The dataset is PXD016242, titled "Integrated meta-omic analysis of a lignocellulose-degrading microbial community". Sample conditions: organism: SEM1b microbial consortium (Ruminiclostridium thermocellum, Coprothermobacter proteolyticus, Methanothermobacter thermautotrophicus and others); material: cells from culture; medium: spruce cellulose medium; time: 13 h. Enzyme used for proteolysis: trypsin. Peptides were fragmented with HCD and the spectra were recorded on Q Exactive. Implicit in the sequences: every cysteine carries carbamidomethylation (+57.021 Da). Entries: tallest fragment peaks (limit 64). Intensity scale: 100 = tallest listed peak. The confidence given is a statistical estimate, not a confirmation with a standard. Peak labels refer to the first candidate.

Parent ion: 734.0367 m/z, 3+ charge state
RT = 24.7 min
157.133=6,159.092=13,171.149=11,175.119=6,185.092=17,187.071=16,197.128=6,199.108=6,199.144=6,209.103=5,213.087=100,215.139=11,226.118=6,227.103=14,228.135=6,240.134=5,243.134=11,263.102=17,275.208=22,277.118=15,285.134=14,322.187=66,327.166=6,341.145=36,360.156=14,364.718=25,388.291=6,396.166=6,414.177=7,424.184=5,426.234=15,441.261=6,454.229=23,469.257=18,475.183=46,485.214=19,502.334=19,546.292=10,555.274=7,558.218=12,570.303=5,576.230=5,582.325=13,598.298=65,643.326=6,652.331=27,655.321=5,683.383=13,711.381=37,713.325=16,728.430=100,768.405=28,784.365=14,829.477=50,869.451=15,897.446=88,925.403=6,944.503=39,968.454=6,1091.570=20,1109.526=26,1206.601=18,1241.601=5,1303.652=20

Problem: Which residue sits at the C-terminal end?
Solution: K, lysine.

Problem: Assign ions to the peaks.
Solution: {"275.208": "y2 +KK", "388.291": "y3 +I", "502.334": "y4 +N", "728.430": "y6 +PE", "364.718": "y6++", "829.477": "y7 +T", "944.503": "y8 +D", "1091.570": "y9 +F", "546.292": "y9++", "1206.601": "y10 +D", "1303.652": "y11 +P", "652.331": "y11++", "322.187": "b3 +IAH", "469.257": "b4 +F", "598.298": "b5 +E", "711.381": "b6 +I", "768.405": "b7 +G", "897.446": "b8 +E", "1109.526": "b10 +PD", "643.326": "y11-H2O++", "157.133": "a2", "441.261": "a4", "570.303": "a5", "683.383": "a6", "869.451": "a8", "185.092": "internal PD-CO", "187.071": "internal GE", "199.108": "internal TP", "209.103": "internal AH", "213.087": "internal PD", "215.139": "internal EI-CO", "227.103": "internal EP", "228.135": "internal NI", "243.134": "internal EI", "263.102": "internal DF", "277.118": "internal FE", "285.134": "internal HF", "341.145": "internal PEN", "360.156": "internal PDF", "396.166": "internal HFE-H2O", "414.177": "internal HFE", "454.229": "internal PENI", "475.183": "internal PDFD", "485.214": "internal AHFE", "576.230": "internal PDFDT", "582.325": "internal PENIK"}

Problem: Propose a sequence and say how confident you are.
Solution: IAHFEIGEPDFDTPENIKK [0.99]

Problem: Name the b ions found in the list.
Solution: b3, b4, b5, b6, b7, b8 and b10.

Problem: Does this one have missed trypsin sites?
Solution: The chain stayed uncut after K18, which makes 1.